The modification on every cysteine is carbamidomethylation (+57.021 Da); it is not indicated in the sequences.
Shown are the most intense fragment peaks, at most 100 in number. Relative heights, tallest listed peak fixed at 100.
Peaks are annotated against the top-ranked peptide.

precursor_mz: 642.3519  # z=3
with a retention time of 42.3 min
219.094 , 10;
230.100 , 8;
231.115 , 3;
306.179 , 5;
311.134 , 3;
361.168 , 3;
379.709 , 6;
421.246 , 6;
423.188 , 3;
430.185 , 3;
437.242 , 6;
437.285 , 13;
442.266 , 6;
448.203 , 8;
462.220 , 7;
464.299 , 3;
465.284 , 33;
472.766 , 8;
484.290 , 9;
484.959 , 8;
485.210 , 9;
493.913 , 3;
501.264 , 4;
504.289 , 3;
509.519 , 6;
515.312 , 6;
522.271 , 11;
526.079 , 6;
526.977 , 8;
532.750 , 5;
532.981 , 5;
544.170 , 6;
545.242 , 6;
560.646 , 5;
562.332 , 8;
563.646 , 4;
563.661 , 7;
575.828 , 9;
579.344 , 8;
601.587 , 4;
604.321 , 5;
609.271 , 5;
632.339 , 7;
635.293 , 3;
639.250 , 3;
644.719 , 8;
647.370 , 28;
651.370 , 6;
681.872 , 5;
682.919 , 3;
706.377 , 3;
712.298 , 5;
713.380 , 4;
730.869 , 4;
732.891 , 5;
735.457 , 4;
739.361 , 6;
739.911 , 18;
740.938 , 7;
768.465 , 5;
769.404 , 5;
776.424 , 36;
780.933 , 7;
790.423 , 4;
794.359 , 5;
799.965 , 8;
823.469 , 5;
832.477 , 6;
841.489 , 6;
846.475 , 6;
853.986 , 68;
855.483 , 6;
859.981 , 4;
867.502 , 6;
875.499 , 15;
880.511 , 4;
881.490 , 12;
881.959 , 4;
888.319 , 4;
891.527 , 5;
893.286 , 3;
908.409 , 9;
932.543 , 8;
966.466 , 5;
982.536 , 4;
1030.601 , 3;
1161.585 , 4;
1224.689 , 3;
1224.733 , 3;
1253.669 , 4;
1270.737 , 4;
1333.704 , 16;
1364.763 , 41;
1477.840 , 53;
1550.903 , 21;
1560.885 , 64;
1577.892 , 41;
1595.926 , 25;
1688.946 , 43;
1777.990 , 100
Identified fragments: y2 +AE at 219.094, y4 +TQ at 448.203, b4 at 465.284, b5 +P at 562.332, b7 +VD at 776.424, b8^2 +P at 437.242, b9^2 +A at 472.766, b12^2 +LVH at 647.370, b13 +A at 1364.763, b14 +L at 1477.840, b16^2 +TQ at 853.986, b17 +A at 1777.990, y4-18 at 430.185, y15-18^2 at 790.423, b7-18^2 at 379.709, b8-18 at 855.483, b15-18 at 1560.885, b15-18^2 at 780.933, b16-18 at 1688.946, b17-18^2 at 880.511, a4 at 437.285
Proposed peptide: LITHPVDPALVHALTQAE (high)
Modifications: none | Error: -4.1 ppm | Share of listed intensity explained: 51% | Bonds covered: 10 of 17 | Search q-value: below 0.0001 | Protein match: precorrin-2 dehydrogenase (CCNA_00024, A0A0H3C2J6) | Residues: 269-286 | Species: Caulobacter vibrioides | Specificity: one end was not made by the enzyme | Residues the ladder does not order: L1-H4, V6-D7, L10-H12, T15-Q16

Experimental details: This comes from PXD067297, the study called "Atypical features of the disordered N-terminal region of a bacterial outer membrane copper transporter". Source species: Caulobacter vibrioides NA1000. Experimental condition: strain: NA1000; medium: PYE. The proteins were cleaved with trypsin. Data acquired on timsTOF Pro.